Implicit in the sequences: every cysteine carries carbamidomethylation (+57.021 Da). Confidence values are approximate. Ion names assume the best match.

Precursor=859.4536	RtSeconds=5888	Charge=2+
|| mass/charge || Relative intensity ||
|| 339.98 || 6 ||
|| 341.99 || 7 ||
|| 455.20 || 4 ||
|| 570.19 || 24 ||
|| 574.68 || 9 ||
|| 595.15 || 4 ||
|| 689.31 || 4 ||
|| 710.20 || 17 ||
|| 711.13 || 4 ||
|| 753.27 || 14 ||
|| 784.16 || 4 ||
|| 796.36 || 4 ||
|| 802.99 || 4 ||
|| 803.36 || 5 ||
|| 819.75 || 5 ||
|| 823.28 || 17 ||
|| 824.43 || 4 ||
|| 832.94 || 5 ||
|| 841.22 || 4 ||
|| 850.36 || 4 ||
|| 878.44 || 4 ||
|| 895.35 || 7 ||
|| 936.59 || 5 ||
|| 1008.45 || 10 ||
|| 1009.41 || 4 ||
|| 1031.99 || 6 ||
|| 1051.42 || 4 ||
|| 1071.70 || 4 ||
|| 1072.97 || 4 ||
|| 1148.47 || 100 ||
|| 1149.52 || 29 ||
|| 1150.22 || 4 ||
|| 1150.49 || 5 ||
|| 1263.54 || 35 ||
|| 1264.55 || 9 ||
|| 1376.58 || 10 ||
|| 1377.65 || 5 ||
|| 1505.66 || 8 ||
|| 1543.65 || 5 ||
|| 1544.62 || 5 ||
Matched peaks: 341.99 = b3 | 455.20 = b4 | 570.19 = b5 | 574.68 = y10(2+) | 595.15 = y5 | 710.20 = y6 | 711.13 = y6 isotope | 753.27 = y13(2+) | 802.99 = y14(2+) | 823.28 = y7 | 824.43 = y7 isotope | 850.36 = p-H2O(2+) | 895.35 = b8 | 1008.45 = b9 | 1009.41 = b9 isotope | 1051.42 = y9 | 1148.47 = y10 | 1149.52 = y10 isotope | 1263.54 = y11 | 1264.55 = y11 isotope | 1376.58 = y12 | 1377.65 = y12 isotope | 1505.66 = y13 | 1543.65 = b14 | 1544.62 = b14 isotope
Match: IVELDPDLIDSSFVR
Match probability: 99%
Modified residues: none; Precursor mass error: -0.4 ppm; Backbone bonds with an ion: 10 of 14; Neutral mass: 1716.893 Da

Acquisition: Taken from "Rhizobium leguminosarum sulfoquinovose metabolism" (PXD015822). Sample from Rhizobium cf. leguminosarum. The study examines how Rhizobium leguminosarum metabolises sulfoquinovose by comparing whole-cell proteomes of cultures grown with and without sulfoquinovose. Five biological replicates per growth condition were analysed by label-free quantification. Recorded for this sample: material: whole cell lysate; treatment: sulfoquinovose. Digestion of the proteins employed trypsin. Recorded with CID fragmentation (instrument: LTQ Orbitrap Elite). MS2 resolution: low (0.5 m/z tolerance).